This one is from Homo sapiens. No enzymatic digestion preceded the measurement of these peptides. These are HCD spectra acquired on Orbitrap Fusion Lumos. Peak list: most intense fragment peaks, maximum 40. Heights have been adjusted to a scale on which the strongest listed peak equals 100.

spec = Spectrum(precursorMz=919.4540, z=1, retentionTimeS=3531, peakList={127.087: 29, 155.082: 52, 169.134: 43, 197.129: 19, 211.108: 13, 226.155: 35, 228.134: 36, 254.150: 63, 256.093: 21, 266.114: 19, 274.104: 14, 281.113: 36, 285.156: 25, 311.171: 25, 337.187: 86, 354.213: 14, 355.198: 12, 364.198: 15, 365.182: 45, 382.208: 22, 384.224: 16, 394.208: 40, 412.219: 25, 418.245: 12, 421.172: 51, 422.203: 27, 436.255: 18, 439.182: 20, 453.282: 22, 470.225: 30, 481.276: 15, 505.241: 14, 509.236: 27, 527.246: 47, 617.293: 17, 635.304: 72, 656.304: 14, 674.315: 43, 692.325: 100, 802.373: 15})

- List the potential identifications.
  VQGPVGTDF, probability 0.99

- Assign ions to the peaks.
  127.09,internal GP-CO
155.08,internal GP
169.13,internal PV-CO
197.13,internal PV
228.13,b2
254.15,internal GPV
256.09,internal GTD-H2O
274.10,internal GTD
281.11,y2
285.16,b3
311.17,internal GPVG
354.21,a4
355.20,internal PVGT
364.20,b4-H2O
365.18,b4-NH3
382.21,b4
421.17,y4-H2O
439.18,y4
453.28,a5
470.23,internal PVGTD
481.28,b5
617.29,y6-H2O
635.30,y6
674.32,y7-H2O
692.33,y7
802.37,y8-H2O

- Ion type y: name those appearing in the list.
  y2, y4, y6 and y7.

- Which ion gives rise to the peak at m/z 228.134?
  The signal at m/z 228.134 corresponds to b2, namely the first 2 residues (VQ), charge 1+.

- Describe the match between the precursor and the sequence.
  Error in ppm: +2.2 (calculated m/z 919.4520).

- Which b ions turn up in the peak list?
  b2, b3, b4 and b5.